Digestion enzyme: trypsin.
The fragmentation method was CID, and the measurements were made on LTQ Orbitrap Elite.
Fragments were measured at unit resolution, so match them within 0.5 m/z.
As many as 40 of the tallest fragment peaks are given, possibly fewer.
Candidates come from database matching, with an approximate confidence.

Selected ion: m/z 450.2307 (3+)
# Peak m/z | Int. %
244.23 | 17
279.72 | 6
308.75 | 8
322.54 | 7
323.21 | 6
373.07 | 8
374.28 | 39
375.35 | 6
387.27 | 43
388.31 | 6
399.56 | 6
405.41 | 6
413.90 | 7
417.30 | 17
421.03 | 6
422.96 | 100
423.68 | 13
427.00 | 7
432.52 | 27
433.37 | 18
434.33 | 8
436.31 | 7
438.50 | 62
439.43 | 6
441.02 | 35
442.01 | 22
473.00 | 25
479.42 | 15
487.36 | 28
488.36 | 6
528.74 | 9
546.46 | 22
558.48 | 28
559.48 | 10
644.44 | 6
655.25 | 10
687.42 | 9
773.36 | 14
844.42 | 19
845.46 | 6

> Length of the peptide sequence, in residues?
Residues: 11.

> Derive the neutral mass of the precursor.
With 1.00728 as the proton mass, (m/z − 1.00728) × 3 = 1347.670 Da.

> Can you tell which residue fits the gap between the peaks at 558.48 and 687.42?
The gap equals 128.94 and corresponds to glutamate (E), which has a residue mass of 129.04.

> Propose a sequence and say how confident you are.
EQM[Oxidation]KEEALVQK (confidence 0.99)

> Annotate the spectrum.
- y4++, 244.23
- y5++, 279.72
- y3+, 374.28
- y3+ isotope, 375.35
- b6-H2O++ or b3-H2O+, 387.27
- b7-H2O++, 422.96
- y8++, 473.00
- b8-H2O++, 479.42
- y4+, 487.36
- b9-H2O++, 528.74
- y9++, 546.46
- y5+, 558.48
- y5+ isotope, 559.48
- y6+, 687.42
- b6-H2O+, 773.36
- b7-H2O+, 844.42
- b7-H2O+ isotope, 845.46

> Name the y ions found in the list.
y3, y4, y5, y6, y8 and y9.

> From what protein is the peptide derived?
Phage protein (SAMEA1402399_02943, A0AB74QEW7), residues 353 to 363 (other genes whose proteins hold it: 3).

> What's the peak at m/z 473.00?
That's y8++ at m/z 473.00, in other words the last 8 residues (KEEALVQK), charge 2+.